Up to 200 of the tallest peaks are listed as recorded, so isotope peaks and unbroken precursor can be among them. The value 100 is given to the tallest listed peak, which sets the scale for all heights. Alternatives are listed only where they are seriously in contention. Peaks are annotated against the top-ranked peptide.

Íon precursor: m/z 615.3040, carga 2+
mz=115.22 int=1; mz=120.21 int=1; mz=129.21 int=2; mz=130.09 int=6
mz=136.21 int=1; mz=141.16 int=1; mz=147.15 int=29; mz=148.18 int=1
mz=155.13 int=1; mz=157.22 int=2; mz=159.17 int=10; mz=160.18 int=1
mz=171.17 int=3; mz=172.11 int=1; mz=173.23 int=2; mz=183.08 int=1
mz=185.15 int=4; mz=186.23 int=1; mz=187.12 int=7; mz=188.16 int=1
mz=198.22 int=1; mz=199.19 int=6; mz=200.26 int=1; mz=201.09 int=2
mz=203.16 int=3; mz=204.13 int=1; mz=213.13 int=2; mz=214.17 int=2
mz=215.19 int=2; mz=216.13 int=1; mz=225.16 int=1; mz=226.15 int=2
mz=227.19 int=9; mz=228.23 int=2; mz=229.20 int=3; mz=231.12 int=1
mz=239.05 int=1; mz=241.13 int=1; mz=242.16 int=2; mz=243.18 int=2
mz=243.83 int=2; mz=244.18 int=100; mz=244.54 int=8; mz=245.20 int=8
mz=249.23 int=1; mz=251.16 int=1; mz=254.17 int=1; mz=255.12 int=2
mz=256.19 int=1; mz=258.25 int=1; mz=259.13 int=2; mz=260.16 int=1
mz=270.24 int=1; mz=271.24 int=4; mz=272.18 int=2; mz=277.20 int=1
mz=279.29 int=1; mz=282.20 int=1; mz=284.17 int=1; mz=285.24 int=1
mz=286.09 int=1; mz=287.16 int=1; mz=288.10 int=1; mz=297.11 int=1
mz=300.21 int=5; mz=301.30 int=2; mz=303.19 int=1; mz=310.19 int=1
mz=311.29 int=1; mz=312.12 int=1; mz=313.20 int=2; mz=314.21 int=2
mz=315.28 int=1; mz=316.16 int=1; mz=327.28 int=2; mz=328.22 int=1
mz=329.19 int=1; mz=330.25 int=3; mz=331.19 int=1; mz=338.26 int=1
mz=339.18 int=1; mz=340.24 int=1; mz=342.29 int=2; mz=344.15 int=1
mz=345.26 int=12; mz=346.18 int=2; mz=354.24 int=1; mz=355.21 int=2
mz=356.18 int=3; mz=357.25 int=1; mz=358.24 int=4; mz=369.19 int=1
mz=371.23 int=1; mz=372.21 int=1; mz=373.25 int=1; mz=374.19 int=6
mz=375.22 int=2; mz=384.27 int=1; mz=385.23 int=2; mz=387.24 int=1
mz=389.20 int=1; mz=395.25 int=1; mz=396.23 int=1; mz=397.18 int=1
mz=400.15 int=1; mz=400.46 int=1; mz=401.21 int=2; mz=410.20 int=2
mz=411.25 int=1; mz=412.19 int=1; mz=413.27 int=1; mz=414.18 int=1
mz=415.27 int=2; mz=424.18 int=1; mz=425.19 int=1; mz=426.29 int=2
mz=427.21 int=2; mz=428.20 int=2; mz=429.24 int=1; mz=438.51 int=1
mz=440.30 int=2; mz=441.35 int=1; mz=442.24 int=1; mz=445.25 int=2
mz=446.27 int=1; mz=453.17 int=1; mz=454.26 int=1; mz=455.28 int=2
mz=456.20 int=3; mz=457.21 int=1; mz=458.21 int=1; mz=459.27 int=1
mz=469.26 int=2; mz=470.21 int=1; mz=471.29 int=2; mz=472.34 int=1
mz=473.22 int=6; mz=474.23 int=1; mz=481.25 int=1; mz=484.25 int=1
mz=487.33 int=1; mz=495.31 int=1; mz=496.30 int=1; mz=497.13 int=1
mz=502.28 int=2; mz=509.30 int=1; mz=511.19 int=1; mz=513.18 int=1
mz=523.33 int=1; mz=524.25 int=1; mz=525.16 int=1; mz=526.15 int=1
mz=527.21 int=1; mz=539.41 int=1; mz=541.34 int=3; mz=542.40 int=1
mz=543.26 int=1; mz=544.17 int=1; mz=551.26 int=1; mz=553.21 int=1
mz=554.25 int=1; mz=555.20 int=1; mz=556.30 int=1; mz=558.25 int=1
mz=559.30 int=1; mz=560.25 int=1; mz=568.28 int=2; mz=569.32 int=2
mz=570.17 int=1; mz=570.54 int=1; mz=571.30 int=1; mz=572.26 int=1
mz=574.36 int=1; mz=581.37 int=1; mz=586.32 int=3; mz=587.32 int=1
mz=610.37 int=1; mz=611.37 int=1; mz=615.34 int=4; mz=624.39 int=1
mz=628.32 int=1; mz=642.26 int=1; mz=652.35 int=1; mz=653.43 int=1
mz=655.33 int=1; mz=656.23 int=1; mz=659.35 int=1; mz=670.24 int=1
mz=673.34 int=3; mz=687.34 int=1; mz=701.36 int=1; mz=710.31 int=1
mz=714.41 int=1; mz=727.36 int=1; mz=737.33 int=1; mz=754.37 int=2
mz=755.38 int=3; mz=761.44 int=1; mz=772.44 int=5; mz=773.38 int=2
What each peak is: y1 +Q (147.15), y2 +P (244.18), y3 +T (345.26), b2 +DA (187.12), b3 +I (300.21), b4 +D (415.27), b7 +SGN (673.34), b8 +V (772.44), y1-H2O (129.21), y1-NH3 (130.09), y2-H2O (226.15), y2-NH3 (227.19), b6-H2O (541.34), b8-NH3 (755.38), a2 (159.17), b6-H2O 13C (542.40), b8 13C (773.38)
Candidate: DAIDSGNVITPQ
Confidence in the match: confident
Modified residues: none
Precursor error: -0.1 ppm
Share of listed intensity explained: 44%
Bond coverage: 8 of 11
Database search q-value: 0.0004
Precursor neutral mass: 1228.593 Da
Termini: one end was not made by the enzyme

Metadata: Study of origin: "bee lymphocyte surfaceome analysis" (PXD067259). The sample comes from Apis mellifera. Proteolysis: trypsin. The fragmentation method was HCD, and the measurements were made on Orbitrap Exploris 240. Fragment tolerance: 0.5 m/z.